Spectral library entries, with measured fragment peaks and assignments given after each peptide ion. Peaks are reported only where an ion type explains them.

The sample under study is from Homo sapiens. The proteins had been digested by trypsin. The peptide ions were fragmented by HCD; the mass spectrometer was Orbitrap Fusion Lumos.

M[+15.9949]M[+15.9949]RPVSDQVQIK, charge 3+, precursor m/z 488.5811
1. 129.102; 999 "y1-H2O"
2. 130.086; 205 "y1-NH3"
3. 147.113; 468 "y1"
4. 260.198; 249 "y2"
5. 371.230; 175 "y3-NH3"
6. 388.255; 183 "y3"
7. 425.185; 125 "b7++"
8. 451.182; 160 "b3"
9. 467.247; 554 "precursor-CH4SO+++"
10. 482.911; 129 "precursor-NH3+++"
11. 585.336; 308 "y10++"
12. 598.356; 234 "y5-NH3"
13. 615.382; 357 "y5"
14. 626.851; 134 "y11-CH4SO++"
15. 630.280; 851 "b5-NH3"
16. 658.853; 179 "y11++"
17. 730.409; 378 "y6"
18. 734.337; 118 "b6"
19. 817.442; 619 "y7"
Certainty: 0.99